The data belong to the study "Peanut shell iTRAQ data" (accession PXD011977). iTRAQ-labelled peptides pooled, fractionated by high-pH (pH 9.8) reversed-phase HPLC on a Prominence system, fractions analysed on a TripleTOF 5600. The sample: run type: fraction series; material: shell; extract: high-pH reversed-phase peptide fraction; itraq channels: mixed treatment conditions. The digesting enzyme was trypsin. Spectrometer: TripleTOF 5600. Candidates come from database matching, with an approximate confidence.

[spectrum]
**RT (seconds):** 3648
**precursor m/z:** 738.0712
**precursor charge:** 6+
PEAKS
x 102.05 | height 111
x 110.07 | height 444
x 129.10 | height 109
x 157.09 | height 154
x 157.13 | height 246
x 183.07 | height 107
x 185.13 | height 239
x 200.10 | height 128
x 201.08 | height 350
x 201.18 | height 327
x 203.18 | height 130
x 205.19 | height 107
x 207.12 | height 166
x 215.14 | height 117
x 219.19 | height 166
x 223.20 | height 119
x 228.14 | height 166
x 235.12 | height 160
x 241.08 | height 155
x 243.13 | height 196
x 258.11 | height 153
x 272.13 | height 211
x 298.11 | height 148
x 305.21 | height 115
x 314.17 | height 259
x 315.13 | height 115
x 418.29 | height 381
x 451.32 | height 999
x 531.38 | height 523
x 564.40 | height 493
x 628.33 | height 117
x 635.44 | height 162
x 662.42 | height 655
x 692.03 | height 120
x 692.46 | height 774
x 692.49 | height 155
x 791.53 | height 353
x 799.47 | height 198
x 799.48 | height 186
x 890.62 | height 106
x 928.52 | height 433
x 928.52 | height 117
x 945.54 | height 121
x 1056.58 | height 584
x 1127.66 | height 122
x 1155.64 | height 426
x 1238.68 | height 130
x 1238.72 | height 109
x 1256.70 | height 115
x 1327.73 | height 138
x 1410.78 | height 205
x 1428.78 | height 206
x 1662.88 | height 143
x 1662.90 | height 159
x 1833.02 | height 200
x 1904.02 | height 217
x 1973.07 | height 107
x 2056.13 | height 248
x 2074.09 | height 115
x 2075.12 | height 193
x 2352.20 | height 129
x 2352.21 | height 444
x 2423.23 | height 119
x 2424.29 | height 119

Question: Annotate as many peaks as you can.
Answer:
- 451.32: y1+
- 564.40: y2+
- 635.44: y3+
- 692.46: y4+
- 791.53: y5+
- 418.29: b1+
- 531.38: b2+
- 662.42: b3+
- 799.48: b4+
- 928.52: b5+
- 1056.58: b6+
- 1155.64: b7+
- 1256.70: b8+
- 1327.73: b9+
- 1428.78: b10+
- 1662.90: b12+
- 1833.02: b14+
- 1904.02: b15+
- 2352.20: b19+
- 2423.23: b20+
- 1238.68: b8-H2O+
- 1410.78: b10-H2O+
- 1973.07: b16-H2O+
- 2074.09: b17-H2O+
- 2075.12: b17-NH3+
- 1127.66: a7+
- 185.13: internal-AI
- 200.10: internal-AQ
- 207.12: internal-PH-CO
- 215.14: internal-IE-CO
- 228.14: internal-QV
- 235.12: internal-PH
- 243.13: internal-IE
- 258.11: internal-EQ
- 272.13: internal-AEA
- 314.17: internal-AIE
- 315.13: internal-QEG
- 110.07: imm H
- 305.21: cleaved tag

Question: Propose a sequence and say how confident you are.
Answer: [iTRAQ8plex]-LIMHEQVTATPHLGASTMEAQEGVAIEIAEAVVGALK[iTRAQ8plex] - 99%